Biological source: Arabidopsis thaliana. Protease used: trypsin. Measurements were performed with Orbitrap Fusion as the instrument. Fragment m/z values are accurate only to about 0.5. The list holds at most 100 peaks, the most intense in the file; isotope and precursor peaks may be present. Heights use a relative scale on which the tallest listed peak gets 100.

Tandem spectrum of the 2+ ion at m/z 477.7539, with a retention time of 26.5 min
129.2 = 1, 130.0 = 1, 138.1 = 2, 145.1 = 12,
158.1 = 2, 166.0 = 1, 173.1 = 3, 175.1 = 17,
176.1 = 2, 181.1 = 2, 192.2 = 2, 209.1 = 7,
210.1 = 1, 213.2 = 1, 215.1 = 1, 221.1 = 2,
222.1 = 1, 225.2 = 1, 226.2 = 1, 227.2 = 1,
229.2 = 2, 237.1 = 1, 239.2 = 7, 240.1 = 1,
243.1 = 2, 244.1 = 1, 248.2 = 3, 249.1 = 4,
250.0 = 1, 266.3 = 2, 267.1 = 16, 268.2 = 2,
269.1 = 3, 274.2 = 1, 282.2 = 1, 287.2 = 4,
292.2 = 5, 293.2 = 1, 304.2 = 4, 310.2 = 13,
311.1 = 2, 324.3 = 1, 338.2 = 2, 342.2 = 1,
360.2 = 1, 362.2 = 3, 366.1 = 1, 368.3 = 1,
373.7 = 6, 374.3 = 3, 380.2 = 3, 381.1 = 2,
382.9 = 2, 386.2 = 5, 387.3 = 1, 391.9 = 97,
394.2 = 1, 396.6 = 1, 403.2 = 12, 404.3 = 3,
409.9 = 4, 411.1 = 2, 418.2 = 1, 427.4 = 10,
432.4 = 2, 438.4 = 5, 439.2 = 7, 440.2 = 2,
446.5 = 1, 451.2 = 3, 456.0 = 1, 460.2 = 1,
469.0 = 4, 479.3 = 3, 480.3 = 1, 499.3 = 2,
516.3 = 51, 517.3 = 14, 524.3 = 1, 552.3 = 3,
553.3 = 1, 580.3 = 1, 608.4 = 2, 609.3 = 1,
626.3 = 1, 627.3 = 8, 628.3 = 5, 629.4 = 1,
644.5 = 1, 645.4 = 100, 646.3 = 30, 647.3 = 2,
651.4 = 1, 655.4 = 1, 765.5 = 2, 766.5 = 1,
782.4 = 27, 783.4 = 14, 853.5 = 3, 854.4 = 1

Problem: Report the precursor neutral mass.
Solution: Multiplying (m/z − 1.00728) by 2 gives a neutral mass of 953.493 Da.

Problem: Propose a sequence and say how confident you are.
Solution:
* TAHEIVER 99%

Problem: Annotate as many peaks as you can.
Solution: 145.1 = a(2) | 158.1 = y(1)-NH3 | 173.1 = b(2) | 175.1 = y(1) | 287.2 = y(2)-NH3 | 292.2 = b(3)-H2O | 304.2 = y(2) | 310.2 = b(3) | 386.2 = y(3)-NH3 | 387.3 = y(3)-NH3 iso1 | 391.9 = y(6)++ | 403.2 = y(3) | 404.3 = y(3) iso1 | 427.4 = y(7)++ | 439.2 = b(4) | 440.2 = b(4) iso1 | 516.3 = y(4) | 517.3 = y(4) iso1 | 552.3 = b(5) | 553.3 = b(5) iso1 | 627.3 = y(5)-H2O | 645.4 = y(5) | 646.3 = y(5) iso1 | 765.5 = y(6)-NH3 | 766.5 = y(6)-NH3 iso1 | 782.4 = y(6) | 783.4 = y(6) iso1 | 853.5 = y(7) | 854.4 = y(7) iso1

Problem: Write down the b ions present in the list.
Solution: b2, b3, b4 and b5.

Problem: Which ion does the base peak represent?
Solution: Ion y(5) is the peak at m/z 645.4: the last 5 residues (EIVER), charge 1+.